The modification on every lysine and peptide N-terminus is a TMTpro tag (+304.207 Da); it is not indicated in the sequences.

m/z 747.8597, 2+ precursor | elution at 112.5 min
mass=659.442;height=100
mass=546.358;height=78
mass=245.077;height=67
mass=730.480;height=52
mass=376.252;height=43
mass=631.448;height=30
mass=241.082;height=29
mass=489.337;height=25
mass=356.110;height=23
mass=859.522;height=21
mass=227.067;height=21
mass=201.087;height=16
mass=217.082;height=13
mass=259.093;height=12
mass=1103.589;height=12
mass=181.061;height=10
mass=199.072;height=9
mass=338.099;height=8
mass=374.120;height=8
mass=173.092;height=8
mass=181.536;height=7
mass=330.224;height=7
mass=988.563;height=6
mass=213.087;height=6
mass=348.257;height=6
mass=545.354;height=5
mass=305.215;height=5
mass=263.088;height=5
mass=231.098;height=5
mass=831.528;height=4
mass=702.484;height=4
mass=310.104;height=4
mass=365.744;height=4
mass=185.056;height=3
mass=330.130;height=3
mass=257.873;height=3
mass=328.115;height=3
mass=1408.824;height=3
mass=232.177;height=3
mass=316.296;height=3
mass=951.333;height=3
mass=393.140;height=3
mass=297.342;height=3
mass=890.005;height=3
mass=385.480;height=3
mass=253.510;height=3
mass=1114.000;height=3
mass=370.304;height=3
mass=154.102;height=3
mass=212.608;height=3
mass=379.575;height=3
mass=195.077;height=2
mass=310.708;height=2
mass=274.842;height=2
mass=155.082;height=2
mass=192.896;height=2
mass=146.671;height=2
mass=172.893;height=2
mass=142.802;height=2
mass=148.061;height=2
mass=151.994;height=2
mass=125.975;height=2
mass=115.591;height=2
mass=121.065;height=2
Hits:
1. ALGLAEEDEED: 99%
Modified residues: only the fixed ones | Elemental formula: C56[13C]7H100N12[15N]2O27 | Calculated monoisotopic mass: 1493.7058 Da | Error: -0.6 ppm | Intensity explained: 74% | Source protein: Metaxin-1 (Mtx1, P47802) | Position in protein: 307-317 | Protein's organism: Mus musculus | Residues the ladder does not order: E10-D11
Assigned peaks:
263.088	y2
376.252	b1
489.337	b2
546.358	b3
659.442	b4
730.480	b5
859.522	b6
988.563	b7
1103.589	b8
245.077	y2-H2O
374.120	y3-H2O
348.257	a1
631.448	a4
702.484	a5
831.528	a6
173.092	int AE-CO
201.087	int AE
231.098	int EE-CO
241.082	int EE-H2O
259.093	int EE
330.130	int AEE
305.215	whole tag

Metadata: Sample: Mus musculus. Conditions of this sample: strain: Ts65Dn x B6C3F1 offspring; material: cerebral cortex synaptic fraction; extract: Triton-insoluble synaptic fraction. Digestion of the proteins employed trypsin. Tandem mass spectra were obtained on Orbitrap Fusion.